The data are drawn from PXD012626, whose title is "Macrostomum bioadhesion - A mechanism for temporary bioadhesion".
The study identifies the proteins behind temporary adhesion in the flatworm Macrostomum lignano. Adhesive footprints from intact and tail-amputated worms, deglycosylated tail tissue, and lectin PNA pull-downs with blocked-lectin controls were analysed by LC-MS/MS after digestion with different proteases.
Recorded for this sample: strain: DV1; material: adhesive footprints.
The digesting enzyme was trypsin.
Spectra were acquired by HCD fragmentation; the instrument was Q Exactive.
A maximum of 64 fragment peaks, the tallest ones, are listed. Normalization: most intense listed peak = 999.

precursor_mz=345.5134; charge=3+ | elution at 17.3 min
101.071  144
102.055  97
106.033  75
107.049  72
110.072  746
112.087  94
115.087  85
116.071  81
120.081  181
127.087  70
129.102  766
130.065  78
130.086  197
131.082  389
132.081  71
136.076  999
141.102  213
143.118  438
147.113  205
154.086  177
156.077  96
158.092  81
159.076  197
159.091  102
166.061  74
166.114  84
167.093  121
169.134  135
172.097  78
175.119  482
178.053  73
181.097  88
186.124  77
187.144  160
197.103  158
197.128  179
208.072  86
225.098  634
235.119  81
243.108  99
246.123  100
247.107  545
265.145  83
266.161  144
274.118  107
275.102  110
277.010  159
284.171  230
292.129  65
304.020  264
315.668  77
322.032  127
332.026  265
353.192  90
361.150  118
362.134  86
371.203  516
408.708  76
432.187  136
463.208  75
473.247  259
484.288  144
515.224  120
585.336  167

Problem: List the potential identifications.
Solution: QYSATISHK (high, 99%)

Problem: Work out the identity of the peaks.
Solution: 136.076 -> immonium Y; 129.102 -> y1-H2O; 110.072 -> immonium H; 371.203 -> y3; 284.171 -> y2; 147.113 -> y1; 130.086 -> y1-NH3; 585.336 -> y5; 101.071 -> a1; 484.288 -> y4; 266.161 -> y2-H2O; 432.187 -> b4-H2O; 361.150 -> b3-H2O; 275.102 -> b2-NH3; 274.118 -> b2-H2O; 353.192 -> y3-H2O; 362.134 -> b3-NH3; 292.129 -> b2

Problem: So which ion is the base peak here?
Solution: The annotation at m/z 136.076 is immonium Y, which stands for the immonium ion of tyrosine.

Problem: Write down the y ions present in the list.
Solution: y1, y2, y3, y4 and y5.

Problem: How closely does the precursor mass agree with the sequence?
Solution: Calc. m/z 345.5137, error -0.9 ppm.